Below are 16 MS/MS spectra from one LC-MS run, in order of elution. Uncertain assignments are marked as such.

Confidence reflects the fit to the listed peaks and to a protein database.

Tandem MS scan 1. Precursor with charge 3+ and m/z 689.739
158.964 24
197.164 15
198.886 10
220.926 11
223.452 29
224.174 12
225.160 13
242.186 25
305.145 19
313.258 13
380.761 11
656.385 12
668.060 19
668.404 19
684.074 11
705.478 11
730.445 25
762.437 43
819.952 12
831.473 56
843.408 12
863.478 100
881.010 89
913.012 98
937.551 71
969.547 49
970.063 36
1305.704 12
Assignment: KLVSDGLIIRKPVTM[+15.9949]HSR selected as M+1 0.90
Modified residues: oxidation on M15
Monoisotopic mass: 2065.1830 Da
From protein: Ribosomal protein L19 (BJF96_g989, A0A2J8CFP4)
Fragment annotation:
y7: 843.408
y13^2: 762.437
y14^2: 819.952
y15^2: 863.478
y16^2: 913.012
y17^2: 969.547
b2: 242.186
y13-CH4SO^2: 730.445
y15-CH4SO^2: 831.473
y16-CH4SO^2: 881.010
b2-H2O: 224.174
b2-NH3: 225.160
b17-H2O^2: 937.551
a3: 313.258

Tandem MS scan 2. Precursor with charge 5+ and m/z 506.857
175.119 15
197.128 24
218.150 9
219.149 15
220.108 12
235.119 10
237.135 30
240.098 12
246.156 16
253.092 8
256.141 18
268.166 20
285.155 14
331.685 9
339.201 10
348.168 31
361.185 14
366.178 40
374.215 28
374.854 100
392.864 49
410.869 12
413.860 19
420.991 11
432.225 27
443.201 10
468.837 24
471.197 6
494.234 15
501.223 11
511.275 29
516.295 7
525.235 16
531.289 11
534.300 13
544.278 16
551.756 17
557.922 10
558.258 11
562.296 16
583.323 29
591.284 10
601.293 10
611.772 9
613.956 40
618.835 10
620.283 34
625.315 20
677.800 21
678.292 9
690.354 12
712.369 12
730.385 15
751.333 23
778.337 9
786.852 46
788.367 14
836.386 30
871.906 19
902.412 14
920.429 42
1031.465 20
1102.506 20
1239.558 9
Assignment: FVNAVVN[+0.9840]EYEQAPDDKKNHIAK 0.50; or FVNAVVNEYEQ[+0.9840]APDDKKNHIAK 0.10; or FVNAVVNEYEQAPDDKKNHIAK selected as M+1 0.10
Fragment annotation for the first candidate:
y2: 218.150
y10^2: 583.323
y11^2: 618.835
b3: 361.185
b4: 432.225
b5: 531.289
b16-NH3^2: 902.412
a2: 219.149

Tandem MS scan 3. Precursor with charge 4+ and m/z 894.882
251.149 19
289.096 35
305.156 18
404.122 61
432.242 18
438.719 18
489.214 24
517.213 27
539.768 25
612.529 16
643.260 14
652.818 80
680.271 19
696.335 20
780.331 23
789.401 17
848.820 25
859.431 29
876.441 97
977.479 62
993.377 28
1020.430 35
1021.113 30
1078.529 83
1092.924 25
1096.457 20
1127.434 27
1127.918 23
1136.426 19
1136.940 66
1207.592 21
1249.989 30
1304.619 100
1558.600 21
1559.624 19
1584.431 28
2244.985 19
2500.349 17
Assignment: AGC[+57.0215]DLYC[+57.0215]FHYEAAHSSDAESPETTSDNKTSPK selected as M+1 0.90
Modified residues: carbamidomethylation on C3 and carbamidomethylation on C7
Monoisotopic mass: 3574.4889 Da
From protein: Ribulose-phosphate 3-epimerase (BJF96_g2264, A0A2J8FH11)
Fragment annotation:
y4: 432.242
y7: 789.401
y8: 876.441
y8^2: 438.719
y9: 977.479
y10: 1078.529
y10^2: 539.768
y11: 1207.592
y12: 1304.619
y12^2: 652.818
y13^2: 696.335
y27^3: 1020.430
y29^3: 1096.457
b3: 289.096
b4: 404.122
b5: 517.213
b6: 680.271
b13: 1558.600
b19^2: 1092.924
b20^2: 1136.426
y8-NH3: 859.431
b20-H2O^2: 1127.434

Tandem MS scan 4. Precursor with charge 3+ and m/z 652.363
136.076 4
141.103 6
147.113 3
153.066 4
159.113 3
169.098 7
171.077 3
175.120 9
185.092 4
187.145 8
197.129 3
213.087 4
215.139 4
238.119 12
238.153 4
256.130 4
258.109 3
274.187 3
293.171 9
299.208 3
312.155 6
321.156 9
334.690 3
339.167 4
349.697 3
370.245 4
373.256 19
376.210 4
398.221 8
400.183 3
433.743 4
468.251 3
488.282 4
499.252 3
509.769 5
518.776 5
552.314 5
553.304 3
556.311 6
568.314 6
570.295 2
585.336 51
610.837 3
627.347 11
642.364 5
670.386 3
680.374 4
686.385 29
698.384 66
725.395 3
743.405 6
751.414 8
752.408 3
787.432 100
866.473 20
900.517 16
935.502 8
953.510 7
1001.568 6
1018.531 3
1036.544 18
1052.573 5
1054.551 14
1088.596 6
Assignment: KAVAGEAAPASTITTPDVVR selected as M+1 0.99
Modified residues: none
Monoisotopic mass: 1953.0531 Da
Fragment annotation:
y1: 175.120
y2: 274.187
y3: 373.256
y4: 488.282
y5: 585.336
y5^2: 293.171
y6: 686.385
y7: 787.432
y8: 900.517
y9: 1001.568
y10: 1088.596
b3: 299.208
b4: 370.245
b6: 556.311
b7: 627.347
b8: 698.384
b8^2: 349.697
b9^2: 398.221
b10: 866.473
b10^2: 433.743
b11: 953.510
b12: 1054.551
y5-NH3: 568.314
y6-H2O^2: 334.690
b3-H2O^2: 141.103
b8-H2O: 680.374
b11-H2O: 935.502
b11-H2O^2: 468.251
b12-H2O: 1036.544
b12-H2O^2: 518.776
a8: 670.386
internal AP: 169.098
internal PD-CO: 185.092
internal TI-CO: 187.145
internal TI-H2O: 197.129
internal PD: 213.087
internal TI: 215.139
internal PAS-H2O: 238.119
internal PAS: 256.130
internal AGE: 258.109
internal PDV: 312.155

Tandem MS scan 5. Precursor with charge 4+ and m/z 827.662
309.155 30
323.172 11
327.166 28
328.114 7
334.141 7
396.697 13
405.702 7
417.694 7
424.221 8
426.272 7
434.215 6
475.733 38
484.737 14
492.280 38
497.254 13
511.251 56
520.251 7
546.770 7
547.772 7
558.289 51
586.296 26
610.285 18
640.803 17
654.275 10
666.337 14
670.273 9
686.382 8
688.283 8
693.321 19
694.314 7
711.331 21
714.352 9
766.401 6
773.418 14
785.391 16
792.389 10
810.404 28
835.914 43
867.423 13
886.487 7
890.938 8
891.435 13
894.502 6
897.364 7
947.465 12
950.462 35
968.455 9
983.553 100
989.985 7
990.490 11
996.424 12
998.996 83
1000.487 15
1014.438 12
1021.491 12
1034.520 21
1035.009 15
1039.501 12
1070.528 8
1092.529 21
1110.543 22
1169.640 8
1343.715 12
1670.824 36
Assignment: TVPPQTGETVGTAAPTQPDDSSSVPLSKPGGEKA selected as M+1 0.80
Fragment annotation:
y6: 558.289
y7: 686.382
y8: 773.418
y9: 886.487
y10: 983.553
y10^2: 492.280
y12: 1169.640
y14: 1343.715
y17: 1670.824
y17^2: 835.914
y19^2: 950.462
y20^2: 998.996
y20^3: 666.337
y21^2: 1034.520
b8: 810.404
y18-H2O^2: 890.938
y18-NH3^2: 891.435
y20-H2O^2: 989.985
y20-NH3^2: 990.490
b8-H2O: 792.389
internal PQT-H2O: 309.155
internal PPQ: 323.172
internal PQT: 327.166
internal PDD: 328.114
internal PPQT: 424.221
internal PLSK: 426.272
internal PPQTGE: 610.285
internal PTQPDD: 654.275

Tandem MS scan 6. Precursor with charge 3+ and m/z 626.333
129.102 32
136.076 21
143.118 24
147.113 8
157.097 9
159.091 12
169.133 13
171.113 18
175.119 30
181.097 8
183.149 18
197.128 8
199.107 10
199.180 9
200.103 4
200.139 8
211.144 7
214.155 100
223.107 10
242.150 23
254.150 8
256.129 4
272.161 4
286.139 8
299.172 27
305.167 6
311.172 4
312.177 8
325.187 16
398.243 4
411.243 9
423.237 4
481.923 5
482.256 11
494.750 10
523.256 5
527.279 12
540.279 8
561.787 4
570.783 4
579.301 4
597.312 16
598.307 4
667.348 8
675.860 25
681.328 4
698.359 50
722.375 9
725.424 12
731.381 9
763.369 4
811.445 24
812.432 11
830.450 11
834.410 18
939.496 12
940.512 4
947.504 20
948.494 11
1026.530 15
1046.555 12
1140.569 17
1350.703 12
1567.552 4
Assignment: [+57.0215]-ALGVEPINSQITGEVHR 0.70
Fragment annotation:
y1: 175.119
y2: 312.177
y3: 411.243
y4: 540.279
y5: 597.312
y6: 698.359
y7: 811.445
y8: 939.496
y9: 1026.530
y10: 1140.569
y10^2: 570.783
y12: 1350.703
y12^2: 675.860
b2: 242.150
b3: 299.172
b4: 398.243
b5: 527.279
y4-NH3: 523.256
y5-H2O: 579.301
y6-NH3: 681.328
y10-H2O^2: 561.787
y12-NH3^2: 667.348
y13-H2O^2: 731.381
a2: 214.155
internal GV-CO: 129.102
internal LG-CO: 143.118
internal GV: 157.097
internal LG: 171.113
internal PI-CO: 183.149
internal PI: 211.144
internal ITG-H2O: 254.150
internal ITG: 272.161
internal GVE: 286.139
internal PIN: 325.187

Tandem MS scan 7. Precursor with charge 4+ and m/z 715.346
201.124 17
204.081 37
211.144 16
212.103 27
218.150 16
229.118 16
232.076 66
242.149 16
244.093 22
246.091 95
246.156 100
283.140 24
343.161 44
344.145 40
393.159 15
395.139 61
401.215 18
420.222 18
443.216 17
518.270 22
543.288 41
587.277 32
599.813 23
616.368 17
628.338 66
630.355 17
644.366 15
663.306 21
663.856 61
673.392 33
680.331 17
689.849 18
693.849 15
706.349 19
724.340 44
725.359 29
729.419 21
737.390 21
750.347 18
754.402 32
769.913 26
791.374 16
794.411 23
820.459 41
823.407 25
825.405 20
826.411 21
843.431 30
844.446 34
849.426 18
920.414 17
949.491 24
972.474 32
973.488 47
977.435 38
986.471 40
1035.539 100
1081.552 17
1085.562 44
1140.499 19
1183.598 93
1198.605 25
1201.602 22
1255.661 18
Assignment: KAGYQDQEGYENFAGLLEQPKEDAR selected as M+2 0.98
Modified residues: none
Monoisotopic mass: 2855.3362 Da
Fragment annotation:
y2: 246.156
y7: 843.431
y8: 972.474
y9: 1085.562
y9^2: 543.288
y11: 1255.661
y11^2: 628.338
y12^2: 663.856
y13^2: 737.390
y14^2: 794.411
b4: 420.222
b6: 663.306
b7: 791.374
b8: 920.414
b9: 977.435
b10: 1140.499
y7-NH3: 826.411
internal AGL: 242.149

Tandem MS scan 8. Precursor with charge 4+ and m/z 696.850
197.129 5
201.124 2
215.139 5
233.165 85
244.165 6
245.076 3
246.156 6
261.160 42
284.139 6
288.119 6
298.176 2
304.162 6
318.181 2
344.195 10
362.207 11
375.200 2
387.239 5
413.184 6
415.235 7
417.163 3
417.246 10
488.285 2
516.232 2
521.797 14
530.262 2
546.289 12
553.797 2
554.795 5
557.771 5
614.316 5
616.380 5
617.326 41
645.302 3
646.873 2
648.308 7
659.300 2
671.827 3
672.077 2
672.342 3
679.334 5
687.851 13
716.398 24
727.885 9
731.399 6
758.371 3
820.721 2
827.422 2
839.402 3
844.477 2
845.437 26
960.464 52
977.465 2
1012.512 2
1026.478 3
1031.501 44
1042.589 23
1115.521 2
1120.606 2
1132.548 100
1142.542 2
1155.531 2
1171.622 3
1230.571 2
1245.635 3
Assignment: VPAGWNDKESASSPWEPTLDKLEAR selected as M+1 0.90
Modified residues: none
Monoisotopic mass: 2782.3562 Da
From protein: Phosphoglycerate mutase family protein (BJF96_g2764, A0A444RTC0)
Fragment annotation:
y2: 246.156
y3: 375.200
y4: 488.285
y5: 616.380
y6: 731.399
y7: 844.477
y9: 1042.589
y9^2: 521.797
y10: 1171.622
y12^2: 727.885
y20^3: 758.371
y22^3: 839.402
y24^4: 671.827
b2: 197.129
b11: 1155.531
y24^4 isotope: 672.077

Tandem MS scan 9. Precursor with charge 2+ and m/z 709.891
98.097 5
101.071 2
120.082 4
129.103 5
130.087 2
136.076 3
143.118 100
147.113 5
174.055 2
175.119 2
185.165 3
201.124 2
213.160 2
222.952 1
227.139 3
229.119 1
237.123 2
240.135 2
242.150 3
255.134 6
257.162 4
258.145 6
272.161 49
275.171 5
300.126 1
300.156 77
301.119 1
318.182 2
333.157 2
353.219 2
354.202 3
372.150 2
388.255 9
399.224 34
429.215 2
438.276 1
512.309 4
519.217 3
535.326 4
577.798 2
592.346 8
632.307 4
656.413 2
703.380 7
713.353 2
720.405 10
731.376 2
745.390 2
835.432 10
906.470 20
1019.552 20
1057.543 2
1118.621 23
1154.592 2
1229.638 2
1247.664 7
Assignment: ALDVIEKAMKGDK selected as M+1 0.65
Fragment annotation:
y1: 147.113
y8: 906.470
y9: 1019.552
y10: 1118.621
b3: 300.156
b4: 399.224
b5: 512.309
y1-H2O: 129.103
y1-NH3: 130.087
y6-NH3: 632.307
a3: 272.161
internal VI-CO: 185.165
internal LD-CO: 201.124
internal VI: 213.160
internal LD: 229.119
internal EK-H2O: 240.135
internal EK: 258.145

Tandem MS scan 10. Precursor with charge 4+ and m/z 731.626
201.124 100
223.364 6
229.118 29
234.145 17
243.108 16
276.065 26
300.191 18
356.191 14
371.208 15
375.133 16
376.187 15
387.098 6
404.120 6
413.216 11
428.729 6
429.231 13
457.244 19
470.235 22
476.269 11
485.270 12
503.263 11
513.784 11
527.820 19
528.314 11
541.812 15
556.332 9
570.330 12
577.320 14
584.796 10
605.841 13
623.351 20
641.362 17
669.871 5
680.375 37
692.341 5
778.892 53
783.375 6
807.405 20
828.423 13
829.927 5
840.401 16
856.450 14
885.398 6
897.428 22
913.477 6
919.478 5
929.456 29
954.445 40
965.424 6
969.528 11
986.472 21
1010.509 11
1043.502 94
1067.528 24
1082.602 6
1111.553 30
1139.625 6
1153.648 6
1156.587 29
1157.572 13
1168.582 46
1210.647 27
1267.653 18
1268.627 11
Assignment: not identified

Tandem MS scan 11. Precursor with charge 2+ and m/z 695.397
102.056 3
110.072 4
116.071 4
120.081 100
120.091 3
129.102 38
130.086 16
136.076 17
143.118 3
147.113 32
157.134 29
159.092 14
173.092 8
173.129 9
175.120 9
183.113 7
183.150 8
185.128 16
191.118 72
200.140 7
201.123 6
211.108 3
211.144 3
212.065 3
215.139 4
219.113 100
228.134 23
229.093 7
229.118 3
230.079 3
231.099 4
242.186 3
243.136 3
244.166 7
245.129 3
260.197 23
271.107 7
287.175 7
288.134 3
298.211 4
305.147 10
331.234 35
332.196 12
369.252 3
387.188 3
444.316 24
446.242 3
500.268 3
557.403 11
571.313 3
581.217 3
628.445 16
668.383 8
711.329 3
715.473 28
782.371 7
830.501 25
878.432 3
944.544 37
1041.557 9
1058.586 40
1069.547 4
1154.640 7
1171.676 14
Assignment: FALNNN[+0.9840]SALLALK 0.98
Modified residues: deamidation on N6
Monoisotopic mass: 1388.7664 Da
Fragment annotation:
y1: 147.113
y2: 260.197
y3: 331.234
y4: 444.316
y5: 557.403
y6: 628.445
y7: 715.473
y8: 830.501
y9: 944.544
y10: 1058.586
y11: 1171.676
b2: 219.113
b3: 332.196
b4: 446.242
y1-H2O: 129.102
y1-NH3: 130.086
y2-H2O: 242.186
y11-NH3: 1154.640
a2: 191.118
internal AL-CO: 157.134
internal AL: 185.128
internal LN-CO: 200.140
internal LN: 228.134
internal NN: 229.093
internal NN[+0.9840]: 230.079
internal ALL: 298.211
internal ALLA: 369.252
internal N[+0.9840]SAL: 387.188
immonium F: 120.081

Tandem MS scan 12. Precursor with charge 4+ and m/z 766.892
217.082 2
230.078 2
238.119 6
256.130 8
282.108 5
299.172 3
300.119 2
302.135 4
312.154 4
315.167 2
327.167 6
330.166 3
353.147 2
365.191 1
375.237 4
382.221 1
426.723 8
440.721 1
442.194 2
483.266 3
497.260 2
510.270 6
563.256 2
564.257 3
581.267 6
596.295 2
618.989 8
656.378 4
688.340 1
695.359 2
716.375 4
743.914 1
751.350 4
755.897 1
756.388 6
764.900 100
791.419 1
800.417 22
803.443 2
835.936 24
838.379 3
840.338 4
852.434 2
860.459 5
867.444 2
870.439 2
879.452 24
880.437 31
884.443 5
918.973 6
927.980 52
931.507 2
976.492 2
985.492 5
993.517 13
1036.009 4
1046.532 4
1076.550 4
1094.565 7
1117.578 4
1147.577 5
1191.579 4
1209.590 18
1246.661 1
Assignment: N[+0.9840]GGITHWILTDPSAAPGARPVLSSC[+57.0215]ESIR selected as M+1 0.90
Modified residues: deamidation on N1 and carbamidomethylation on C25
Monoisotopic mass: 3062.5244 Da
Fragment annotation:
y3: 375.237
y6: 751.350
y7: 838.379
y10: 1147.577
y13^2: 716.375
y14^2: 764.900
y14^3: 510.270
y15^2: 800.417
y16^2: 835.936
y17^2: 879.452
y18^2: 927.980
y18^3: 618.989
y19^2: 985.492
y20^2: 1036.009
b3: 230.078
b6: 581.267
b8: 880.437
b8^2: 440.721
b9: 993.517
b9^2: 497.260
b10: 1094.565
b11: 1209.590
y14-H2O^2: 755.897
y14-NH3^2: 756.388
y15-H2O^2: 791.419
y17-H2O^2: 870.439
y18-H2O^2: 918.973
b6-H2O: 563.256
b9-NH3: 976.492
b10-H2O: 1076.550
b11-H2O: 1191.579
b11-H2O^2: 596.295
b13-H2O^2: 688.340
a8: 852.434
internal TD: 217.082
internal PSA-H2O: 238.119
internal PSA: 256.130
internal DPS-H2O: 282.108
internal DPS: 300.119
internal LTD-H2O: 312.154
internal PSAA: 327.167
internal LTD: 330.166
internal PGAR: 382.221
b6-H2O isotope: 564.257

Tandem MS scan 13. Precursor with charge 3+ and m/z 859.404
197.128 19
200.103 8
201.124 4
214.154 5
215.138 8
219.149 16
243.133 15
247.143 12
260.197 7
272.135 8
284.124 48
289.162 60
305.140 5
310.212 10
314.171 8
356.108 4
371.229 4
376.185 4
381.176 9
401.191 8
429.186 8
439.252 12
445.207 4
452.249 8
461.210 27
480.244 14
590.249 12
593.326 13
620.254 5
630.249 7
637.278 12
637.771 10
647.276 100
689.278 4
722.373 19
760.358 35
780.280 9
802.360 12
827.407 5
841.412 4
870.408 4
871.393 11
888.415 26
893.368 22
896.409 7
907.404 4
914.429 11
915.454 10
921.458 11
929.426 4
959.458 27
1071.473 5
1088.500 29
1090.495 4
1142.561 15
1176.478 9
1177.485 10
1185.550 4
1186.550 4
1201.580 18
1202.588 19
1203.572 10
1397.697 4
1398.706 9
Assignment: FVEEDC[+57.0215]IPADPVLEAQIGEGDNR selected as M+3 0.99
Modified residues: carbamidomethylation on C6
Monoisotopic mass: 2572.1751 Da
From protein: Acyl-CoA dehydrogenase family member 11 (BJF96_g6039, A0AA44WFR8)
Fragment annotation:
y2: 289.162
y4: 461.210
y5: 590.249
y6: 647.276
y7: 760.358
y8: 888.415
y9: 959.458
y10: 1088.500
y11: 1201.580
y13: 1397.697
b2: 247.143
b3: 376.185
b5: 620.254
b6: 780.280
b7: 893.368
b10: 1176.478
y2-NH3: 272.135
y6-NH3: 630.249
y8-H2O: 870.408
y8-NH3: 871.393
y10-NH3: 1071.473
y20-H2O^2: 1090.495
a2: 219.149
internal PV: 197.128
internal AQ: 200.103
internal LE-CO: 215.138
internal LE: 243.133
internal PAD: 284.124
internal PVL: 310.212
internal LEA: 314.171
internal PADP: 381.176
internal PVLE: 439.252
internal PADPV: 480.244
internal PADPVL: 593.326
b10 isotope: 1177.485
y11 isotope: 1202.588
y13 isotope: 1398.706

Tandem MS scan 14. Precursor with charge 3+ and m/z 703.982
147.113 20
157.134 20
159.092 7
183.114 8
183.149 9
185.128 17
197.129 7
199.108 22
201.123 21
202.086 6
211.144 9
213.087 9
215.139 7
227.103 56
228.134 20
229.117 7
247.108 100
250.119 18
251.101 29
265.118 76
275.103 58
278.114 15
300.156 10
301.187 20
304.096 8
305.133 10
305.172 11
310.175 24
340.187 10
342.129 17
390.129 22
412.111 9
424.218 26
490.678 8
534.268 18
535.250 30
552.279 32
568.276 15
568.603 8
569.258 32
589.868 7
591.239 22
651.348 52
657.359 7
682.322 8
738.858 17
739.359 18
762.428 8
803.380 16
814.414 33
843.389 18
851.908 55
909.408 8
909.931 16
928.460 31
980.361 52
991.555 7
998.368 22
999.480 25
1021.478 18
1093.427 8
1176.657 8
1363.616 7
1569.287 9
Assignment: EYDPEINDIANYVQNYK with a sodium ion in place of a proton (+21.982 Da); the site is not settled 0.90
From protein: 2-methylcitrate dehydratase (BJF96_g2547, A0A444RX95)
Fragment annotation:
y1: 147.113
y2: 310.175
y3: 424.218
y4: 552.279
y5: 651.348
y6: 814.414
y7: 928.460
y8: 999.480
y11: 1363.616
y11^2: 682.322
y12^2: 738.858
y13^2: 803.380
y14^2: 851.908
y14^3: 568.276
y15^2: 909.408
b8: 998.368
y4-H2O: 534.268
y4-NH3: 535.250
y14-NH3^2: 843.389
b2-H2O: 275.103
b3-H2O: 390.129
b8-H2O: 980.361
b9-H2O: 1093.427
a2: 265.118
internal IA-CO: 157.134
internal IA: 185.128
internal PE-CO: 199.108
internal DP: 213.087
internal PE: 227.103
internal IN: 228.134
internal NY-CO: 250.119
internal D[+21.9819]I: 251.101
internal NY: 278.114
internal PEI: 340.187
internal DPE: 342.129
internal PEIND[+21.9819]: 591.239
y12^2 isotope: 739.359

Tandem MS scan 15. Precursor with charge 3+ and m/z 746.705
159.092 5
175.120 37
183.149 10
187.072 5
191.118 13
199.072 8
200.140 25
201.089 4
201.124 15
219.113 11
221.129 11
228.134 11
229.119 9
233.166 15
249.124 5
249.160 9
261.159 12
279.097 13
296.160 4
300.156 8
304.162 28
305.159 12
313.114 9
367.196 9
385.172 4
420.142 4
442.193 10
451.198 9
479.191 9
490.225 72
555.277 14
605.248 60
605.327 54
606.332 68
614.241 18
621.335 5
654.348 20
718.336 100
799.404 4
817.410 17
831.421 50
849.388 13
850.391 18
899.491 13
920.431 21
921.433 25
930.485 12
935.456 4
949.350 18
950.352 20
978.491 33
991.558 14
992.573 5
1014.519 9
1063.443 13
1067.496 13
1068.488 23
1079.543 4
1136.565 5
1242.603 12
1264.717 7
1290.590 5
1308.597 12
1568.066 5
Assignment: GPTGEIVYLGN[+0.9840]GTFLIDGEER 0.90
Modified residues: deamidation on N11
Monoisotopic mass: 2237.0852 Da
Fragment annotation:
y1: 175.120
y2: 304.162
y4: 490.225
y5: 605.248
y6: 718.336
y7: 831.421
y8: 978.491
y9: 1079.543
y10: 1136.565
y12: 1308.597
b5: 442.193
b6: 555.277
b7: 654.348
b8: 817.410
b9: 930.485
y12-H2O: 1290.590
b8-H2O: 799.404
b13-H2O: 1242.603
a3: 228.134
internal GE: 187.072
internal ID-CO: 201.124
internal TF-CO: 221.129
internal ID: 229.119
internal FL-CO: 233.166
internal TF: 249.124
internal FL: 261.159
internal GEI: 300.156
internal PTGE: 385.172

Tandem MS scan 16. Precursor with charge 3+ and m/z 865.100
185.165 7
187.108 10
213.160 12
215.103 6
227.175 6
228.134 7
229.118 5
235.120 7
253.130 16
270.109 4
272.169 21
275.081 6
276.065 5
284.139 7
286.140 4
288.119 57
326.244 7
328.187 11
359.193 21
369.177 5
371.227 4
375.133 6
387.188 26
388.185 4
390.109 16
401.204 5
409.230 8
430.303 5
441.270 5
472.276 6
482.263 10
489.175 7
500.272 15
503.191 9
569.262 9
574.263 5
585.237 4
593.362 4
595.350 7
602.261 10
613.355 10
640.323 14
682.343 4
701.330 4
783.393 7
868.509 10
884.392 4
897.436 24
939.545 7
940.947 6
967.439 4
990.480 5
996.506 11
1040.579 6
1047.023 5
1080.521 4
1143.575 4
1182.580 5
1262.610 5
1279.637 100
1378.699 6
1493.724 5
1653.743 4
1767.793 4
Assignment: TADVILVLNC[+57.0215]DVPWVNTLC[+57.0215]HPR selected as M+1 0.90
Modified residues: carbamidomethylation on C10 and carbamidomethylation on C19
Monoisotopic mass: 2591.2988 Da
From protein: Uncharacterized protein (BJF96_g3216, A0A2J8F4F9)
Fragment annotation:
y2: 272.169
y3: 409.230
y4: 569.262
y5: 682.343
y6: 783.393
y7: 897.436
y8: 996.506
y9: 1182.580
y10: 1279.637
y10^2: 640.323
y11: 1378.699
y12: 1493.724
y13: 1653.743
y14: 1767.793
y14^2: 884.392
y15^2: 940.947
y16^2: 990.480
y17^2: 1047.023
b3: 288.119
b4: 387.188
b5: 500.272
b6: 613.355
b9: 939.545
y10-NH3: 1262.610
b3-H2O: 270.109
b4-H2O: 369.177
b5-H2O: 482.263
b6-H2O: 595.350
a4: 359.193
a5: 472.276
internal VI-CO: 185.165
internal DV-CO: 187.108
internal VI: 213.160
internal DV: 215.103
internal IL: 227.175
internal LN: 228.134
internal HP: 235.120
internal NC[+57.0215]: 275.081
internal C[+57.0215]D: 276.065
internal PW: 284.139
internal ADV: 286.140
internal VIL: 326.244
internal DVI: 328.187
internal C[+57.0215]DV: 375.133
internal NC[+57.0215]D: 390.109
internal DVIL: 441.270
internal NC[+57.0215]DV: 489.175
internal LNC[+57.0215]D: 503.191

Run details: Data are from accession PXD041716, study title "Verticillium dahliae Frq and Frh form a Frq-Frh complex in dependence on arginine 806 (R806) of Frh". In terms of species, the sample is from Verticillium dahliae JR2. The study tests whether the clock proteins Frq and Frh of the plant pathogenic fungus Verticillium dahliae form a complex, and whether this depends on arginine 806 of Frh. GFP pull-downs from strains expressing Frh-GFP or Frh(R806H)-GFP were compared with a wild-type control carrying free GFP, in three biological replicates. Sample details: strain: JR2; material: mycelium; medium: simulated xylem medium (liquid); time: 2 days. Protein digestion was performed with trypsin. Fragmentation was carried out by HCD, with Q Exactive HF as the instrument.